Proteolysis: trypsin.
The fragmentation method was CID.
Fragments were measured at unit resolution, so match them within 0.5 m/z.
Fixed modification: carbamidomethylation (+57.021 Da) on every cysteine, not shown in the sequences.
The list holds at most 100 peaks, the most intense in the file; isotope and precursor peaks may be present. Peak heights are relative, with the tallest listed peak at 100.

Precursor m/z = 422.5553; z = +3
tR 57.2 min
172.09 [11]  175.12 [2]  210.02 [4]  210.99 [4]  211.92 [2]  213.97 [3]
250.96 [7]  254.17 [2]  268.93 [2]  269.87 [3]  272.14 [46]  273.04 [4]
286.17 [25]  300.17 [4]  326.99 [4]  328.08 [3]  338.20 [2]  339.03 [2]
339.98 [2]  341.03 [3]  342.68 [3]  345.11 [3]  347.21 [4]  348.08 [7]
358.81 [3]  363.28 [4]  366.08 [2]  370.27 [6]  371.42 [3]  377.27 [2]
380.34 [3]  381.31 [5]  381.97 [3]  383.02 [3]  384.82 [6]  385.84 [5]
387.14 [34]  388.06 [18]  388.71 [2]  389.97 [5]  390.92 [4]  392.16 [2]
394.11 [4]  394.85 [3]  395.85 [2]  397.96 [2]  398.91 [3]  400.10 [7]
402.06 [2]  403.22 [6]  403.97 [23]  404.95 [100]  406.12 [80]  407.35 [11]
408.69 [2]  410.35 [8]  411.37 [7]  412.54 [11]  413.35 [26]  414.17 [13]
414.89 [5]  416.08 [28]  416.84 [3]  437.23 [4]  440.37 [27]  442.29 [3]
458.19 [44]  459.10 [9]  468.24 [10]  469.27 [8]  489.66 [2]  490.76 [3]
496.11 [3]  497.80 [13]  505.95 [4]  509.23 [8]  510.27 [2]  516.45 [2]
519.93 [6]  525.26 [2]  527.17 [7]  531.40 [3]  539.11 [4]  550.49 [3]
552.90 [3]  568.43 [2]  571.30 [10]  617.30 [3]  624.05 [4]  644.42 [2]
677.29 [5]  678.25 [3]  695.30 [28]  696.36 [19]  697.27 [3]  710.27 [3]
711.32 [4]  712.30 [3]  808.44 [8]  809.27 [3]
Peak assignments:
175.12,y1 +R
272.14,y2 +P
387.14,y3 +D
458.19,y4 +A
571.30,y5 +L
286.17,y5^2
527.17,b4
695.30,b6 +PA
808.44,b7 +L
404.95,b7^2
440.37,b8^2 +A
497.80,b9^2 +D
459.10,y4 13C
809.27,b7 13C
Best hit: YYSLPALADPR
Estimated confidence: confident
Calculated mass: 1264.6452 Da; Cleavages seen: 6 of 10; Neutral mass: 1264.644 Da